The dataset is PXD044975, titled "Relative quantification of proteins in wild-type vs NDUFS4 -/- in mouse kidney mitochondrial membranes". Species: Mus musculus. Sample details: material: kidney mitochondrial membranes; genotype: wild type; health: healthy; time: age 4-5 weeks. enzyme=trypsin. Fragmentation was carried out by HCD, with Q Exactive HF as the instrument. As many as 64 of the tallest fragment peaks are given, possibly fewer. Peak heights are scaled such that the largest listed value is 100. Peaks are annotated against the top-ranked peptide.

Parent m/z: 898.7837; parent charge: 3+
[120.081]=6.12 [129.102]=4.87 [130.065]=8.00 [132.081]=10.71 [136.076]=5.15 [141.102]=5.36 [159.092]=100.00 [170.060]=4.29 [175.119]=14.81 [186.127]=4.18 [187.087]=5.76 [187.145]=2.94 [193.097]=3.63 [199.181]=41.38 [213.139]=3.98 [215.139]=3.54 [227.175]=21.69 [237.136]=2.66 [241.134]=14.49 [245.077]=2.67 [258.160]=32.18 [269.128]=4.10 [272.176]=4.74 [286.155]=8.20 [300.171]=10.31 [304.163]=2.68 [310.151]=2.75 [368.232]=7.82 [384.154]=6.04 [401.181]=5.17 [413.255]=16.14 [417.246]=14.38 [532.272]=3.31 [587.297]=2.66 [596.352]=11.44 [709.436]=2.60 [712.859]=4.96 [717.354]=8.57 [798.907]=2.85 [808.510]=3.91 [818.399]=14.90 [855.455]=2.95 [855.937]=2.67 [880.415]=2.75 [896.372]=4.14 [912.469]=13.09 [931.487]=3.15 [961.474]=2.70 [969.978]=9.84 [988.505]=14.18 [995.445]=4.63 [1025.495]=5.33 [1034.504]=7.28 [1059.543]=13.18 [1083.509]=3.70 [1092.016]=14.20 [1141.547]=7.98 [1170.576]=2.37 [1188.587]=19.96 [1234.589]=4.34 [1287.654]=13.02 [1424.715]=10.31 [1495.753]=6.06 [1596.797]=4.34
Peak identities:
  175.119 y1
  304.163 y2
  417.246 y3
  532.272 y4
  717.354 y6
  818.399 y7
  931.487 y8
  988.505 y9
  1059.543 y10
  1188.587 y11
  1287.654 y12
  1424.715 y13
  712.859 y13^2
  1495.753 y14
  1596.797 y15
  798.907 y15^2
  912.469 y17^2
  969.978 y18^2
  1034.504 y19^2
  1092.016 y20^2
  1141.547 y21^2
  1234.589 y22^2
  227.175 b2
  413.255 b3
  1170.576 y11-H2O
  961.474 y18-NH3^2
  1025.495 y19-H2O^2
  1083.509 y20-NH3^2
  199.181 a2
  187.145 internal LT-CO
  215.139 internal LT
  237.136 internal HV
  245.077 internal DE
  258.160 internal WV-CO
  272.176 internal LW-CO
  286.155 internal WV
  300.171 internal LW
  310.151 internal TAH
  401.181 internal WVD
  159.092 imm W
Likeliest peptide: ILWVDEN(deam)NLTAHVEAGITGQDLER
Certainty: 0.90
Next best: ILWVDENN(deam)LTAHVEAGITGQDLER 0.05
The peaks do not settle the modification site.
Precursor error: -0.1 ppm | Intensity explained: 78% | Protein's organism: Mus musculus | Neutral mass: 2693.329 Da